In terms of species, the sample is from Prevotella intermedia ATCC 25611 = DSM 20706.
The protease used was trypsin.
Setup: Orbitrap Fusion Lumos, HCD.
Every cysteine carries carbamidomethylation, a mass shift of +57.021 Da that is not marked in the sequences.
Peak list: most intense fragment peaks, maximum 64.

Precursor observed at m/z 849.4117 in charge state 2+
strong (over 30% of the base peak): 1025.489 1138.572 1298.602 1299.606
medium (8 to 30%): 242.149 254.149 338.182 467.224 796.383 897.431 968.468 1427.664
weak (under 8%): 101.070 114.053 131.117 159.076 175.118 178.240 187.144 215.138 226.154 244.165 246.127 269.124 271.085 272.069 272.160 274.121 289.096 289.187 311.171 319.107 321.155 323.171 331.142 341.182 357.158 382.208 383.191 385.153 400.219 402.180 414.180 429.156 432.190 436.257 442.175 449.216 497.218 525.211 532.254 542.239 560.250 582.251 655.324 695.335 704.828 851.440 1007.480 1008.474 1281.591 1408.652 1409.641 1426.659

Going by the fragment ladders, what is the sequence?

The precursor at m/z 849.4117, charge 2+, has a neutral mass of 1696.809 Da.

y ladder, starting at 19.018 for water plus a proton, read from the C-terminus:
y1 175.118: +156.100 = R
y2 338.182: +163.064 = Y
y3 467.224: +129.042 = E
y4 582.251: +115.027 = D
y5 695.335: +113.084 = L/I
y6 796.383: +101.048 = T
y7 897.431: +101.048 = T
y8 968.468: +71.037 = A
y9 1025.489: +57.021 = G
y10 1138.572: +113.083 = L/I
y11 1298.602: +160.030 = C(+57.02)
y12 1426.659: +128.057 = Q
Spacing between the final y ion and MH+: 271.16 = a gap, not read here

In the b series, reading runs from the N-terminus and begins at a proton (1.007):
b2 159.076: +158.069 = possibly A + S, or G + T
b3 272.160: +113.084 = L/I
b4 400.219: +128.059 = Q
b5 560.250: +160.031 = C(+57.02)

The steps fix [gap 158.069]LQCLGATTLDEYR, where a mass stands for residues that they leave open. Leu and Ile weigh the same, so both are written L.

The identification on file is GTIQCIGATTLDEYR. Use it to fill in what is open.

158.069 = GT (calculated 158.069)
The peptide's calculated mass is 1696.809 Da.

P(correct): 0.99
Peaks accounted for: 101.070 immonium Q, 159.076 b2, 175.118 y1, 187.144 internal TI-CO, 215.138 internal TI, 242.149 internal IQ, 244.165 a3, 246.127 internal CI-CO, 254.149 b3-H2O, 272.160 b3, 274.121 internal CI, 289.096 internal QC, 321.155 y2-NH3, 331.142 internal CIG, 338.182 y2, 382.208 b4-H2O, 383.191 b4-NH3, 400.219 b4, 402.180 internal IQC, 449.216 y7++, 467.224 y3, 532.254 a5, 542.239 b5-H2O, 560.250 b5, 582.251 y4, 655.324 b6-H2O, 695.335 y5, 704.828 y12-H2O++, 796.383 y6, 897.431 y7, 968.468 y8, 1007.480 y9-H2O, 1025.489 y9, 1138.572 y10, 1298.602 y11, 1299.606 y11 iso1, 1408.652 y12-H2O, 1409.641 y12-NH3, 1426.659 y12, 1427.664 y12 iso1